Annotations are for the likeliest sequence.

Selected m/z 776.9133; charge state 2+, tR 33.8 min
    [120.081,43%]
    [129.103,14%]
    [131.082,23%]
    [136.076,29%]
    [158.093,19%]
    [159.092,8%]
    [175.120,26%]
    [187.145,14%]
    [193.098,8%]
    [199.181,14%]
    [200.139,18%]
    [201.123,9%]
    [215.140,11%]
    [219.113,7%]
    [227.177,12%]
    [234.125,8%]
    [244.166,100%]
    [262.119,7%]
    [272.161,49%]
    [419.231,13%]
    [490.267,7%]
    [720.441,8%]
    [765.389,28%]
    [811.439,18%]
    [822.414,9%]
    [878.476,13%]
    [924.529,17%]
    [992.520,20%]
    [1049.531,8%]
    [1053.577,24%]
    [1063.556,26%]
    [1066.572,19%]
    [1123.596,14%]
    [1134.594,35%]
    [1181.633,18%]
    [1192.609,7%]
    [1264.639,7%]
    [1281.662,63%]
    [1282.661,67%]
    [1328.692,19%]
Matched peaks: 175.120: y1 +R, 765.389: y6, 878.476: y7 +L, 992.520: y8 +N, 1063.556: y9 +A, 1134.594: y10 +A, 1281.662: y11 +F, 272.161: b2 +(cam)-TL, 419.231: b3 +F, 490.267: b4 +A, 158.093: y1-NH3, 1264.639: y11-NH3, 131.082: a1, 244.166: a2, 201.123: internal-LS, 219.113: internal-FA, 234.125: internal-FN-CO, 262.119: internal-FN, 120.081: immonium F, 1282.661: y11 13C
Putative peptide: (cam)-TLFAANLSFNIER
How sure: 45%
Other candidates: something unlisted (prob. 55%)
Precursor neutral mass: 1551.812 Da

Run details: The analysed material came from Arabidopsis thaliana. Recorded for this sample: strain: Col-0; extract: anti-FLAG immunoprecipitation of pupylated proteins. enzyme=trypsin. Fragmentation by HCD; spectra measured on Orbitrap Fusion Lumos.